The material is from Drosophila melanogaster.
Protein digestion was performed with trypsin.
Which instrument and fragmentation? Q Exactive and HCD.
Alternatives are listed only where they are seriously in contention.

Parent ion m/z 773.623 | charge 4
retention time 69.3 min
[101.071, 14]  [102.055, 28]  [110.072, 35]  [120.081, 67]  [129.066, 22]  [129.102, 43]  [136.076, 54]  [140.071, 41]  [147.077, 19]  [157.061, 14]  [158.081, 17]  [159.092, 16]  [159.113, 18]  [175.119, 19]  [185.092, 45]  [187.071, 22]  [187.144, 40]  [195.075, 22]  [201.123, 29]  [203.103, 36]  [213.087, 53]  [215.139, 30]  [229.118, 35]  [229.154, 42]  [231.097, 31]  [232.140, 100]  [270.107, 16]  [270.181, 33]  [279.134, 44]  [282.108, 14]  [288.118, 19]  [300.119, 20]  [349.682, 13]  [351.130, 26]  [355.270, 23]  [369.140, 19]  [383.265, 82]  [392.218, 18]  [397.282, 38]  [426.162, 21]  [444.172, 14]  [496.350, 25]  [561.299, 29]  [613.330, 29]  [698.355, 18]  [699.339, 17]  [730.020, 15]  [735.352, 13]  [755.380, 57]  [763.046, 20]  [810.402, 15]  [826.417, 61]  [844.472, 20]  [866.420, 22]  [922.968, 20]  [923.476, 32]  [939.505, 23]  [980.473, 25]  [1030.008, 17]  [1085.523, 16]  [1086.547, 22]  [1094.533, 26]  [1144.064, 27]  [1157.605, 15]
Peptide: ETSSGETIVEVDLSKEDDAFLAGHTIDGR (confidence 0.99)
Modifications: none
Calculated mass: 3090.4629 Da
Share of listed intensity explained: 57%
Cleavages seen: 15 of 28
Neutral mass: 3090.463 Da
Order not fixed by the main ion series: E1-T2, S3-I8, S14-D18, A19-F20, T25-D27
Matched peaks:
  232.140 y2
  120.081 F immonium
  826.417 y8
  755.380 y7
  213.087 b2-H2O
  187.144 internal-TI-CO
  203.103 a2
  229.118 internal-VE
  110.072 H immonium
  923.476 y17 2+ isotope
  231.097 b2
  215.139 internal-TI
  561.299 y5
  201.123 internal-LS
  102.055 a1
  1144.064 y21 2+
  1094.533 y20 2+
  980.473 y18 2+
  939.505 y9
  129.066 internal-AG
  866.420 y16 2+
  187.071 internal-GE
  922.968 y17 2+
  763.046 y21 3+
  300.119 b3-H2O
  288.118 internal-GET
  175.119 y1
  698.355 y6
  1030.008 y19 2+
  1085.523 y20-H2O 2+
  270.107 internal-GET-H2O
  730.020 y20 3+
  1157.605 y11
  444.172 b5-H2O
  101.071 internal-AG-CO
  349.682 y6 2+